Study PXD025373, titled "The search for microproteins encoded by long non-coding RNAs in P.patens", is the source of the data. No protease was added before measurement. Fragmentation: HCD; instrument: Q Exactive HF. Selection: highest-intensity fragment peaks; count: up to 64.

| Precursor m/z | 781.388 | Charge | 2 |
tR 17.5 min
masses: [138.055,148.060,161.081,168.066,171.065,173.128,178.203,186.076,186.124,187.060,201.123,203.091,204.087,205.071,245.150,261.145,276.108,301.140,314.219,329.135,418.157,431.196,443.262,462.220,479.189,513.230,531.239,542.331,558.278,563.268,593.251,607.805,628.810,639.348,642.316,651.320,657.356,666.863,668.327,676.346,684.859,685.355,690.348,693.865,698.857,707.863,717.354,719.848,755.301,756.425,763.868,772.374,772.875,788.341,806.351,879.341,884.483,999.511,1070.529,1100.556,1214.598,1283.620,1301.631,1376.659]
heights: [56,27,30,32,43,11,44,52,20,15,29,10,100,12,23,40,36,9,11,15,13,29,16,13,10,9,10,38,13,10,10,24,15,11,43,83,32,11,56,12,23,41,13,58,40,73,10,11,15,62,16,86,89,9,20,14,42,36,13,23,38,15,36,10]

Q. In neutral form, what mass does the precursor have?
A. Multiplying (m/z − 1.00728) by 2 gives a neutral mass of 1560.761 Da.

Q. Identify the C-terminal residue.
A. Glutamate, written E.

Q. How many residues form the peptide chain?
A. Number of residues: 14.

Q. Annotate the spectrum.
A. y1 +E = 148.060 | y2 +L = 261.145 | y4 +NS = 462.220 | y5 +T = 563.268 | y7 +QD = 806.351 | y12 = 1376.659 | b2 +GK = 186.124 | b3 +K = 314.219 | b4 +E = 443.262 | b5 +V = 542.331 | b6 +D = 657.356 | b7 +V = 756.425 | b8 +Q = 884.483 | b9 +D = 999.511 | b10 +T = 1100.556 | b11 +N = 1214.598 | b11²⁺ = 607.805 | b12 +S = 1301.631 | b12²⁺ = 651.320 | b13²⁺ +L = 707.863 | y7-H2O = 788.341 | b6-H2O = 639.348 | b12-H2O = 1283.620 | b12-H2O²⁺ = 642.316 | b13-H2O²⁺ = 698.857 | precursor-NH3²⁺ = 772.875 | internal SL-CO = 173.128 | internal SL = 201.123 | internal DTNS = 418.157

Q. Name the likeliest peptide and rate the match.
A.
1) GKKEVDVQDTNSLE (confidence 0.99)

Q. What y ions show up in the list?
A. y1, y2, y4, y5, y7 and y12.

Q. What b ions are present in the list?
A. b2, b3, b4, b5, b6, b7, b8, b9, b10, b11, b12 and b13.

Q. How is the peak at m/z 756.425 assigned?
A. The peak at m/z 756.425 is the ion b7, which here means the first 7 residues (GKKEVDV), charge 1+.